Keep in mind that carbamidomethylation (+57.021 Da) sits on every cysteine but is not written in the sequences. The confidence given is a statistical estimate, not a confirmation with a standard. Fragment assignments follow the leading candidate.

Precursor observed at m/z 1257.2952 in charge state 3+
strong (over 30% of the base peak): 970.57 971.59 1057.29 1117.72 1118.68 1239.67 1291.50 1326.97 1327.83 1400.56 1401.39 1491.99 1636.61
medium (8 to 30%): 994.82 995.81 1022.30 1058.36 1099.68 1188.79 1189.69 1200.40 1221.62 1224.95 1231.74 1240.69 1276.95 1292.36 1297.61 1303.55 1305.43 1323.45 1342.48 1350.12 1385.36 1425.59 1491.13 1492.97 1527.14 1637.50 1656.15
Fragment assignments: y9 = 970.57, y10 +F = 1117.72, y11 +A = 1188.79, b24(2+) = 1291.50, b26(2+) +AF = 1400.56, b20(2+) or y10-H2O = 1099.68, y9 isotope = 971.59, y10 isotope = 1118.68, y11 isotope = 1189.69
Proposed peptides:
* AHAESIN[Deamidated]LEFEKDISEAQALEALAAFPGVSIINDR (prob. 0.30)
* AHAESINLEFEKDISEAQ[Deamidated]ALEALAAFPGVSIINDR (prob. 0.20)
* none of these (prob. 0.50)
These differ only in where the modification sits.
Precursor neutral mass: 3768.864 Da

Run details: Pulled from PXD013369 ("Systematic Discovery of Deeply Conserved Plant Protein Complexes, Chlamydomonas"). The sample was taken from Chlamydomonas reinhardtii. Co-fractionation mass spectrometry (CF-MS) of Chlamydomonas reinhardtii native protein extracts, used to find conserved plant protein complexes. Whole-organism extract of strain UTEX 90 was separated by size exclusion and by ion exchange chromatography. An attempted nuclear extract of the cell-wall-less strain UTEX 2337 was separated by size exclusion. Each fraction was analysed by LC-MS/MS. The sample: run type: fraction series; strain: UTEX 2337 (cell wall-less); material: whole cells; extract: nuclear extract (CelLytic PN kit); method: size exclusion fractionation (BioSep-SEC-s4000), Orbitrap Fusion; fraction: 34. Enzyme: trypsin. Fragment masses are of low resolution, good to about 0.5 m/z.